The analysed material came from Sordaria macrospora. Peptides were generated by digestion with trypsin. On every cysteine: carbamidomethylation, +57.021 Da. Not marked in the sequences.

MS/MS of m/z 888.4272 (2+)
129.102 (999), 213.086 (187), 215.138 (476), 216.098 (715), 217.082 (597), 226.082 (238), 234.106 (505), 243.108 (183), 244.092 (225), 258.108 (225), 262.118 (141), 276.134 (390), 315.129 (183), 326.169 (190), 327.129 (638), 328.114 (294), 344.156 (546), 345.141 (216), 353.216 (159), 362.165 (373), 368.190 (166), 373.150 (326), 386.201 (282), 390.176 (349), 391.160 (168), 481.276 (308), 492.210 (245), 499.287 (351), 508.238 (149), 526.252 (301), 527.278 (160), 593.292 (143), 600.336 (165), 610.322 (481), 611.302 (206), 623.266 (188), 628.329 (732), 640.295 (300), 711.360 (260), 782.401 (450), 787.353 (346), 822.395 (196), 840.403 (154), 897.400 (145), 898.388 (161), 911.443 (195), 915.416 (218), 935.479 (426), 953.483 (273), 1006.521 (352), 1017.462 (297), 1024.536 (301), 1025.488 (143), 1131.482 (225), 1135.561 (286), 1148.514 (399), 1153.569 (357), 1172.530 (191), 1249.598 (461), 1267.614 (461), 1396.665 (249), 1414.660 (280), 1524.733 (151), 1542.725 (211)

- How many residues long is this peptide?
  The peptide is 15 residues long.

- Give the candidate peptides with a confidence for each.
  EIKQEPDLAENFQNT
Confidence: confident, 99%

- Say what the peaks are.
  int PD at 213.086 | a2 at 215.138 | y2-H2O at 216.098 | y2-NH3 at 217.082 | int EN-H2O at 226.082 | y2 at 234.106 | int QN at 243.108 | int EN at 244.092 | int QE at 258.108 | int NF at 262.118 | int FQ at 276.134 | int AEN at 315.129 | int PDL at 326.169 | y3-H2O at 344.156 | y3-NH3 at 345.141 | b3-H2O at 353.216 | y3 at 362.165 | int KQE-H2O at 368.190 | int ENF-H2O at 373.150 | int KQE at 386.201 | int NFQ at 390.176 | int ENF at 391.160 | b4-H2O at 481.276 | y4-NH3 at 492.210 | b4 at 499.287 | b5-H2O at 610.322 | b5-NH3 at 611.302 | y5 at 623.266 | b5 at 628.329 | b7-H2O at 822.395 | b7 at 840.403 | b8-H2O at 935.479 | b8 at 953.483 | b9-H2O at 1006.521 | b9 at 1024.536 | y10-NH3 at 1131.482 | b10-H2O at 1135.561 | y10 at 1148.514 | b10 at 1153.569 | b11-H2O at 1249.598 | b11 at 1267.614 | b12-H2O at 1396.665 | b12 at 1414.660 | b13-H2O at 1524.733 | b13 at 1542.725

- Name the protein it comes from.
  MSP domain-containing protein (SMACR_05523, A0A8S9A087), residues 168 to 182.

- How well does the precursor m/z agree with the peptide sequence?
  Calculated m/z 888.4260 implies an error of +1.4 ppm.